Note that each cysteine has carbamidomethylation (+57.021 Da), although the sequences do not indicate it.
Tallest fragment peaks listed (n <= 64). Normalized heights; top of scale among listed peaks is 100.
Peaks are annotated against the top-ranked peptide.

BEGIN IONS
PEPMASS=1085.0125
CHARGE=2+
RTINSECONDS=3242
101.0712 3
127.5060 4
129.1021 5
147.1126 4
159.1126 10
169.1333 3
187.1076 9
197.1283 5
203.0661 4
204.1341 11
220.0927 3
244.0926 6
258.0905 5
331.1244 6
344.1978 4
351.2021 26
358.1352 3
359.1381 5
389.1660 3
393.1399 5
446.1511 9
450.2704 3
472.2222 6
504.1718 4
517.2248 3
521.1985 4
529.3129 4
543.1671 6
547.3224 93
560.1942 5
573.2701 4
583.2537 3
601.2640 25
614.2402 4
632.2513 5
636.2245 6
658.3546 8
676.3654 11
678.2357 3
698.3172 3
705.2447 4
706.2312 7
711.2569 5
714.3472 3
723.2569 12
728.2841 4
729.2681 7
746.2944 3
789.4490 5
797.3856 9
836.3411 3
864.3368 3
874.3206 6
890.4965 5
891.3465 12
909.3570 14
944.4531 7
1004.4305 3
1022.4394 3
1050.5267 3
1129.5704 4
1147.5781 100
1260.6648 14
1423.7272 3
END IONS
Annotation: 147.11 -> y(1) +K | 204.13 -> y(2) +G | 351.20 -> y(3) +F | 450.27 -> y(4) +V | 547.32 -> y(5) +P | 676.37 -> y(6) +E | 789.45 -> y(7) +L | 890.50 -> y(8) +T | 1050.53 -> y(9) +C | 1147.58 -> y(10) +P | 1260.66 -> y(11) +I | 1423.73 -> y(12) +Y | 187.11 -> b(2) +SV | 389.17 -> b(4) +SD | 517.22 -> b(5) +Q | 632.25 -> b(6) +D | 746.29 -> b(7) +N | 909.36 -> b(8) +Y | 1022.44 -> b(9) +I | 129.10 -> y(1)-H2O | 658.35 -> y(6)-H2O | 1129.57 -> y(10)-H2O | 614.24 -> b(6)-H2O | 728.28 -> b(7)-H2O | 729.27 -> b(7)-NH3 | 891.35 -> b(8)-H2O | 1004.43 -> b(9)-H2O | 159.11 -> a(2) | 169.13 -> internal PV-CO | 197.13 -> internal PV | 203.07 -> internal SD | 244.09 -> internal DQ | 258.09 -> internal PC | 331.12 -> internal SDQ | 344.20 -> internal PVF | 358.14 -> internal QDN | 359.14 -> internal PCT | 393.14 -> internal DNY | 446.15 -> internal SDQD | 472.22 -> internal IPCT | 521.20 -> internal QDNY | 601.26 -> internal PCTLE | 698.32 -> internal PCTLEP | 101.07 -> immonium Q
Interpretation: SVSDQDNYIPCTLEPVFGK (almost certain)
Theoretical neutral mass: 2168.0096 Da
Precursor mass error: +0.4 ppm
Bonds covered: 16 of 18
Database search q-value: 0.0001
Protein match: Dysferlin (DYSF, O75923)
Position in protein: 1611-1629
Protein's organism: Homo sapiens
Precursor neutral mass: 2168.010 Da

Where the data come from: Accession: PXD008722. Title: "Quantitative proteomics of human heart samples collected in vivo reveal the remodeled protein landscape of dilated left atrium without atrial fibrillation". Biological source: Homo sapiens. Deep label-free proteomics of cardiac biopsies taken during mitral valve surgery from patients with mitral valve regurgitation and dilated left atrium but no atrial fibrillation, comparing right atrium, left atrium and left ventricle. These runs cover only right atrial biopsies from three individuals, each pre-fractionated into 12 high-pH fractions. Proteins were digested with trypsin. Acquired on Q Exactive with HCD.